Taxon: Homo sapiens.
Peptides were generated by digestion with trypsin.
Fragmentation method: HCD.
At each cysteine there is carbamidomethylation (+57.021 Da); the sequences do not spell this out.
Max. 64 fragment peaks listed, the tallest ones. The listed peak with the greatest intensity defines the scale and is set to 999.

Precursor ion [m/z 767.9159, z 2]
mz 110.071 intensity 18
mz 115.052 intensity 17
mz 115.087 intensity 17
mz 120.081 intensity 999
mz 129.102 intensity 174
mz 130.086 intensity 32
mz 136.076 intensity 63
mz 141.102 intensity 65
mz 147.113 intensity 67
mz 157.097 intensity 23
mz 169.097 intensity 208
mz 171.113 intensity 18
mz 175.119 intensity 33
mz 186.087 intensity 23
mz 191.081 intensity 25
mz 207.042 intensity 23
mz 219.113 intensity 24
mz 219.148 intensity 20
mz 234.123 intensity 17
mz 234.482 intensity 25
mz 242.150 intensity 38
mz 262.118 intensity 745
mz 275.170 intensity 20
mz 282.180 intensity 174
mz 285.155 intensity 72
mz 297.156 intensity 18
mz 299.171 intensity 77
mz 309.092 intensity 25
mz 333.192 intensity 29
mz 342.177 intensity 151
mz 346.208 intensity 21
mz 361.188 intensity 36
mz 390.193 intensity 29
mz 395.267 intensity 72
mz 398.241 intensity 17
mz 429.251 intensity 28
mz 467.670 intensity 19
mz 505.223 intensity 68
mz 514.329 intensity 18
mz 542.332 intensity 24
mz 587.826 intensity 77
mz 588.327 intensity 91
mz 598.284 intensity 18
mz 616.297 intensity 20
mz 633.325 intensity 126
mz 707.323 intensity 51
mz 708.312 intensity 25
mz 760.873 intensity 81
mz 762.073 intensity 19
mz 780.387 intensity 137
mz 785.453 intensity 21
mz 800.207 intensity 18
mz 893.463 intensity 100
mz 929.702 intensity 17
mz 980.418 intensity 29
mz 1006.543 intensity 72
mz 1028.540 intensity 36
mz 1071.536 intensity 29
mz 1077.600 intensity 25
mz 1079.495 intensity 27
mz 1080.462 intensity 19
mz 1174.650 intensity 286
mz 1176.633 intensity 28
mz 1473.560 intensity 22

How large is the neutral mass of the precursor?
1533.817 Da = 2 × (m/z − 1.00728).

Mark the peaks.
b1	115.052
imm F	120.081
y1-H2O	129.102
y1-NH3	130.086
int. PA-CO	141.102
y1	147.113
int. PA	169.097
a2	234.123
b2	262.118
int. PAI	282.180
a3	333.192
b3	361.188
y3	390.193
int. PAIL	395.267
y4	505.223
int. PAILF	542.332
y10²⁺	587.826
y10²⁺+i	588.327
y5-NH3	616.297
y5	633.325
y6	780.387
y7	893.463
y8	1006.543
y9	1077.600
y10	1174.650

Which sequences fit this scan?
- [Carbamyl]-AFVPAILFKDNEK (0.99)